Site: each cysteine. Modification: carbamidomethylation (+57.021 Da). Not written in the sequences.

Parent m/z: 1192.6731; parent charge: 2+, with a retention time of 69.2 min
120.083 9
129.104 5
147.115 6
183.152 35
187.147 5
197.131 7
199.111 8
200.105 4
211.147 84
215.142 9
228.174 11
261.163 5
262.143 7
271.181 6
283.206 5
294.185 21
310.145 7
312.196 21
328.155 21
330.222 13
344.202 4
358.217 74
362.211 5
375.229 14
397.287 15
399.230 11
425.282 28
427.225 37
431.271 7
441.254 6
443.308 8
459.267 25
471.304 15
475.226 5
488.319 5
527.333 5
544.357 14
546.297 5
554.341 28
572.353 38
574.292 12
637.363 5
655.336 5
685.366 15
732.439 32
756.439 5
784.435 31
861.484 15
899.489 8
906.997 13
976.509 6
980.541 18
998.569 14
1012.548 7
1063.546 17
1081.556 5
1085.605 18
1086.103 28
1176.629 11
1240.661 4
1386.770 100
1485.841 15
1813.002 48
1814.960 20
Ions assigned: {"y1 +K": 147.12, "y2 +D": 262.14, "y3 +L": 375.23, "y4 +I": 488.32, "y6 +PF": 732.44, "y7 +E": 861.48, "y8 +D": 976.51, "y9 +S": 1063.55, "y10 +L": 1176.63, "y12 +PI": 1386.77, "y13 +V": 1485.84, "y16 +PTE": 1813.00, "y16^2": 907.00, "y17^2 +F": 980.54, "y19^2 +PL": 1085.61, "b2 +IT": 215.14, "b3 +P": 312.20, "b4 +L": 425.28, "b5 +F": 572.35, "b9": 998.57, "y1-H2O": 129.10, "b2-H2O": 197.13, "b3-H2O": 294.19, "b5-H2O": 554.34, "a2": 187.15, "a4": 397.29, "a5": 544.36, "internal-PL-CO": 183.15, "internal-TP": 199.11, "internal-PL": 211.15, "internal-LF": 261.16, "internal-PTE-H2O": 310.15, "internal-PTE": 328.16, "internal-PLF": 358.22, "internal-PTEV": 427.23, "internal-TPLF": 459.27, "internal-PFIL": 471.30, "internal-FPTE": 475.23, "internal-PTEVPI": 637.36, "internal-PILSDE": 655.34, "internal-PLFPTE": 685.37, "imm(F)": 120.08, "y19^2 M+1": 1086.10}
Peptide call: ITPLFPTEVPILSDEPFILDK (prob. 0.99)
Formula: C114H178N22O33
Calculated mass: 2383.2927 Da
Error: +16.3 ppm
Matched intensity: 83%
Bonds covered: 15 of 20
Order taken from the database: I1-T2, P6-E8, P10-I11, P16-F17

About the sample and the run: Recorded for this sample: material: bacterial cells; medium: meat simulation medium; time: exponential growth phase. Digestion enzyme: trypsin. Instrument used: Q Exactive HF-X. Fragmentation used: HCD.